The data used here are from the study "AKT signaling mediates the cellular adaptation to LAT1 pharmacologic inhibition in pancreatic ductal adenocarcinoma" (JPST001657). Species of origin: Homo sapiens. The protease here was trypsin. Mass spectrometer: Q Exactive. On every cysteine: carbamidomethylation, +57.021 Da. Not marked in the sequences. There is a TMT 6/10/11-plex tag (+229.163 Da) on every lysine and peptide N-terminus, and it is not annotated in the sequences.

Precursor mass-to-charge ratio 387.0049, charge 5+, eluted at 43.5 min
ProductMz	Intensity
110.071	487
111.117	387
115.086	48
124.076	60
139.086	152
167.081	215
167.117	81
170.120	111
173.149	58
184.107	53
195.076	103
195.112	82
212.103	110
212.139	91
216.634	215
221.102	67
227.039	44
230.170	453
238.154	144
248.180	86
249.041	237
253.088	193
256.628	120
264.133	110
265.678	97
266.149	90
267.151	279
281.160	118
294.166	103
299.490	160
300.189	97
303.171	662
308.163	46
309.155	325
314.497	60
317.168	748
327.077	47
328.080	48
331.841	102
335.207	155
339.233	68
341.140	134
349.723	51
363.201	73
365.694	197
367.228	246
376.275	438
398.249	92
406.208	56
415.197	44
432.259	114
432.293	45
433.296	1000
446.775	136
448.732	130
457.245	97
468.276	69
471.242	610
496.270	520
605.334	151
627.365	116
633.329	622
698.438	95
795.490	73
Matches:
- HEHPPNPPVS(+79.97)PGK - 99%
PTMs: phosphorylation on S10 | Molecular formula: C78[13C]8H134N21[15N]2O25P | Share of listed intensity explained: 59% | Protein match: Activating transcription factor 7-interacting protein 1 (ATF7IP, Q6VMQ6) | Taxon: Homo sapiens | Observed mass: 1929.988 Da
Assigned peaks:
110.071  immonium H
167.117  int PP-CO
184.107  int PN-CO
195.112  int PP
212.103  int PN
230.170  intact tag
265.678  y3++
300.189  y4-H3PO4++
308.163  b3-H2O++
309.155  int PPN
314.497  b6+++
317.168  b3++
339.233  a1
349.723  y5-H3PO4++
365.694  b4++
367.228  b1
376.275  y1
398.249  y6-H3PO4++
406.208  int PPNP
433.296  y2
446.775  y7-H3PO4++
468.276  a2
471.242  b6++
496.270  b2
605.334  a3
633.329  b3
698.438  y5-H3PO4
795.490  y6-H3PO4